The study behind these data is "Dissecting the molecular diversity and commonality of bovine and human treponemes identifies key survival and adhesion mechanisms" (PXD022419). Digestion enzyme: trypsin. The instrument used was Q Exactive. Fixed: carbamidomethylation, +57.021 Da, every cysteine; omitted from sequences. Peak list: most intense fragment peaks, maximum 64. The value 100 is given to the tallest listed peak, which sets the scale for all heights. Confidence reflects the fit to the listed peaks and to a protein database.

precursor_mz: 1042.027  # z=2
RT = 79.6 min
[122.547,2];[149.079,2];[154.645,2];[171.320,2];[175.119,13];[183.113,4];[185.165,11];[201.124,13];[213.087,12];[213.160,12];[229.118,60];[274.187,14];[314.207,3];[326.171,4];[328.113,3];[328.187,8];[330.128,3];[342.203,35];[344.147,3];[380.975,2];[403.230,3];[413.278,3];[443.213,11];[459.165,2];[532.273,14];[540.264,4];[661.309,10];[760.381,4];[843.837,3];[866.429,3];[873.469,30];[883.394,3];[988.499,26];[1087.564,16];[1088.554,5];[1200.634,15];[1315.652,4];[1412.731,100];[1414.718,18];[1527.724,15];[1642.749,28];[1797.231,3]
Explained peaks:
- y1 +R, 175.119
- y2 +V, 274.187
- y3 +E, 403.230
- y4 +E, 532.273
- y5 +E, 661.309
- y6 +V, 760.381
- y7 +L, 873.469
- y8 +D, 988.499
- y9 +V, 1087.564
- y10 +L, 1200.634
- y11 +D, 1315.652
- y12 +P, 1412.731
- b2 +ID, 229.118
- b3 +L, 342.203
- b8, 883.394
- a2, 201.124
- a3, 314.207
- int LV-CO, 185.165
- int DP, 213.087
- int LV, 213.160
- int PDL, 326.171
- int DDP, 328.113
- int DLV, 328.187
- int VDD, 330.128
- int DLVD, 443.213
- int PDLVD, 540.264
First choice: IDLVDDPDLVDLVEEEVR (almost certain)
Modifications: none
Formula: C90H147N21O35
Explained intensity: 82%
From protein: Elongation factor Tu (tuf, S5ZR24)
Residues: 138-155
Observed mass: 2082.039 Da
Residues whose order the peaks leave open: I1-D2, V4-D6